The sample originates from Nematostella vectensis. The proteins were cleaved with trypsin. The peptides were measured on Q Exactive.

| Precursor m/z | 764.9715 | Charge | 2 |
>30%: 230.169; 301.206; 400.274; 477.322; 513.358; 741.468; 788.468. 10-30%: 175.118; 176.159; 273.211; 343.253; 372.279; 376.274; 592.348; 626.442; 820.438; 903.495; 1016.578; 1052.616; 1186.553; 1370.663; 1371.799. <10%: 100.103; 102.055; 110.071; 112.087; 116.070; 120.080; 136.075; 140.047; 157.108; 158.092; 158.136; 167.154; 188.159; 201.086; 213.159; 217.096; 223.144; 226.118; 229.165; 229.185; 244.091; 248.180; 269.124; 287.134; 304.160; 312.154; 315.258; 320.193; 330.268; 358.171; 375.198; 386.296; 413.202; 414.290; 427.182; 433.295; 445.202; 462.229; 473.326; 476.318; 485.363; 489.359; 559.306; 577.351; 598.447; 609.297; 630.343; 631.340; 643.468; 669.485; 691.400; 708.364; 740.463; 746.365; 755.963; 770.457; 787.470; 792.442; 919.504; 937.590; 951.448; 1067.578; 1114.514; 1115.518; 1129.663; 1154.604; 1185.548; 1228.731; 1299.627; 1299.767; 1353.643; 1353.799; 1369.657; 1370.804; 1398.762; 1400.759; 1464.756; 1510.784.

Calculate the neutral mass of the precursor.
Taking the proton mass 1.00728 off the m/z and then multiplying by 2 gives 1527.928 Da.

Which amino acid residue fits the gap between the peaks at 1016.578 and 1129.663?
Here the gap is 113.085, a match for leucine or isoleucine (L/I) with its residue mass of 113.084.

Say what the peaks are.
213.159,internal VI
230.169,intact tag
273.211,a1
301.206,b1
312.154,internal DPV
372.279,a2
376.274,y1
400.274,b2
413.202,internal PVDT
427.182,internal DPVD
477.322,y2
485.363,a3
513.358,b3
592.348,y3
598.447,a4
626.442,b4
741.468,b5
755.963,precursor-18^2
770.457,y5-18
788.468,y5
903.495,y6
937.590,b7
1016.578,y7
1052.616,b8
1129.663,y8
1228.731,y9

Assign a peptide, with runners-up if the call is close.
[TMT6plex]-AVIIDPVDTK[TMT6plex]
Certainty: almost certain, 99%
Also possible: none found

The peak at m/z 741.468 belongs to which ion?
m/z 741.468 is assigned as b5, that is, the first 5 residues (AVIID), charge 1+.